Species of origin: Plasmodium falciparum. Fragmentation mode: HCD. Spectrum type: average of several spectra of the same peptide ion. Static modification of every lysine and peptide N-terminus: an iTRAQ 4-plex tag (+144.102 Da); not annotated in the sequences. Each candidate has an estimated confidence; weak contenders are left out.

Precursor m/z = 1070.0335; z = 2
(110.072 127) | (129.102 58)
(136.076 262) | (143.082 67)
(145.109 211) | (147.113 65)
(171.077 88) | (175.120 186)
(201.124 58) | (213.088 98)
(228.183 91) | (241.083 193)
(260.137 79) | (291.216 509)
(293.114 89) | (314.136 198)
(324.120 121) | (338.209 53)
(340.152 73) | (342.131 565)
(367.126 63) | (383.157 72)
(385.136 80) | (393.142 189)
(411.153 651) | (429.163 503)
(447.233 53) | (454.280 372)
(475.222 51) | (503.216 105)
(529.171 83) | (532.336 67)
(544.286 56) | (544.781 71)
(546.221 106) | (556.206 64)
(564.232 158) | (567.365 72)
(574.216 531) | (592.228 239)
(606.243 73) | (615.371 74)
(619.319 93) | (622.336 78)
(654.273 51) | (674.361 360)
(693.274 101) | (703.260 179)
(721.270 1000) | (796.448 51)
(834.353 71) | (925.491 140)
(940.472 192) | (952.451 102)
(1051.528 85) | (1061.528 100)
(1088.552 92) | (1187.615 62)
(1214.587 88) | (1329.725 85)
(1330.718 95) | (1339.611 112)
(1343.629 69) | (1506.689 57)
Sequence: DKTYEYVYDNLSANR
Confidence in the match: confident, 99%
PTMs: only the fixed ones
Peak labels:
y6	674.361
immonium Y	136.076
tag ion	145.109
y14(2+)	940.472
YDN internal	393.142
y1	175.120
b5	925.491
y8	952.451
p-17(2+)	1061.528
b6	1088.552
y10	1214.587
y9	1051.528
b1	260.137
b3-18	615.371
y11	1343.629
b2	532.336
b7	1187.615
y12	1506.689
y4	447.233
b4	796.448